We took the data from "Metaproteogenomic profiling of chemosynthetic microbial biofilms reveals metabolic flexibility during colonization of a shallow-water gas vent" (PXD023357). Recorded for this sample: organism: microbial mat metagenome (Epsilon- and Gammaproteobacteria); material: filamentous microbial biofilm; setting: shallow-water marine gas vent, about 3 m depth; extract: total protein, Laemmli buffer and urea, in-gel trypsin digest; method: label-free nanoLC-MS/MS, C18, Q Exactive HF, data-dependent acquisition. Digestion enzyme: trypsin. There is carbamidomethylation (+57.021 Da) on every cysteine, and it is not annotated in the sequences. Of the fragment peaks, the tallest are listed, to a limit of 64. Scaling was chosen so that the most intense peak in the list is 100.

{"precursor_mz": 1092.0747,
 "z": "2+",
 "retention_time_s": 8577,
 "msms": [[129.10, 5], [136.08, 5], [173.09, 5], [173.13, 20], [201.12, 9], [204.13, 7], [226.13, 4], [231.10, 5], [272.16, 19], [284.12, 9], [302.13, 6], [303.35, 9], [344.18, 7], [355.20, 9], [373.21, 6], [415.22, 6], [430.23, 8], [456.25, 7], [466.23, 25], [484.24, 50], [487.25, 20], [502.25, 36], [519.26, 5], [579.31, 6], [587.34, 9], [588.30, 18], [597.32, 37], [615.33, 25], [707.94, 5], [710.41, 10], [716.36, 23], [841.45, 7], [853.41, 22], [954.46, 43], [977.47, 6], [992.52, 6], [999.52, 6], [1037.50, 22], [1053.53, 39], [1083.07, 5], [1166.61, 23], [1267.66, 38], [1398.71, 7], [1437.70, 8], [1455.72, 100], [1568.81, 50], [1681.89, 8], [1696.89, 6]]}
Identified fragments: 204.13 = y2 | 430.23 = y4 | 487.25 = y5 | 588.30 = y6 | 716.36 = y7 | 853.41 = y8 | 954.46 = y9 | 1053.53 = y10 | 1166.61 = y11 | 1267.66 = y12 | 201.12 = b2 | 1696.89 = b15 | 129.10 = y1-H2O | 173.13 = a2 | 1083.07 = precursor-H2O(2+) | 284.12 = int GPE
Ranked matches:
1) LSREILGM(+15.99)TLVTHQTGPEGK, probability 99%
Modified residues: oxidation on M8; Formula: C93H159N27O31S; Precursor mass error: -3.1 ppm; Matched intensity: 37%; Backbone bonds with an ion: 11 of 19; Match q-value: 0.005; Stretches of unproven order: L1-S2, R3-M8, P17-E18, G19-K20